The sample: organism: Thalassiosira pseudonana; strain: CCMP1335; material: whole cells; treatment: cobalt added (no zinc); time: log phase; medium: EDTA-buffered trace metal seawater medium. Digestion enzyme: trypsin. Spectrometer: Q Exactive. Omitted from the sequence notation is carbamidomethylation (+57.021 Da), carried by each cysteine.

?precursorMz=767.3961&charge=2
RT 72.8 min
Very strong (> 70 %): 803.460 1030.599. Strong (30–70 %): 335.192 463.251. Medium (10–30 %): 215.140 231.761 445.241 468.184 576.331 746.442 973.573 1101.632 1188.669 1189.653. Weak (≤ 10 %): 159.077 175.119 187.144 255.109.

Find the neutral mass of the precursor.
Applying (m/z − 1.00728) × 2 yields 1532.778 Da.

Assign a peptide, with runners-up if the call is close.
GGGSSSAGGIGGLLQSTK - secure, 99%

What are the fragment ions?
- internal-SA, 159.08
- y3, 335.19
- y4-18, 445.24
- y4, 463.25
- y5, 576.33
- y7, 746.44
- y8, 803.46
- y10, 973.57
- y11, 1030.60
- y12, 1101.63
- y13, 1188.67

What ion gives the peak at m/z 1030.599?
The peak at m/z 1030.599 belongs to y11, i.e. the last 11 residues (GGIGGLLQSTK), charge 1+.

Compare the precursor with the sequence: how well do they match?
The calculated m/z equals 767.3970; accordingly, the error equals -1.2 ppm.

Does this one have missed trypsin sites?
None present.